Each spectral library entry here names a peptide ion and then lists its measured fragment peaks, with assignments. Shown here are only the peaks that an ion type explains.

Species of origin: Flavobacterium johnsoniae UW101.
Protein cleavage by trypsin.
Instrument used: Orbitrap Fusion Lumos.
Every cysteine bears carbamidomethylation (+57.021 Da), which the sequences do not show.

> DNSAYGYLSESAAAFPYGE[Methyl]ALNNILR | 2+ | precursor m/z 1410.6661
  175.118|51 "y1"
  230.077|44 "b2"
  230.112|23 "SAA internal"
  288.200|33 "y2"
  299.097|77 "b3-H2O"
  317.108|30 "b3"
  370.133|78 "b4-H2O"
  384.154|47 "YGY internal"
  401.284|27 "y3"
  461.201|32 "PYGE[Methyl] internal"
  497.236|30 "YGYL internal"
  515.327|38 "y4"
  532.237|41 "PYGE[Methyl]A internal"
  629.369|48 "y5"
  645.317|33 "PYGE[Methyl]AL internal"
  742.450|39 "y6"
  753.279|37 "b7-H2O"
  754.264|66 "b7-NH3"
  771.287|33 "b7"
  813.489|84 "y7"
  867.349|37 "b8-NH3"
  956.548|31 "y8"
  1013.568|120 "y9"
  1256.658|74 "y11-NH3"
  1273.679|1000 "y11"
  1420.746|476 "y12"
  1491.783|263 "y13"
  1562.818|215 "y14"
  1633.855|120 "y15"
  1720.884|125 "y16"
  1849.920|72 "y17"
  1936.955|113 "y18"
Estimated confidence: strong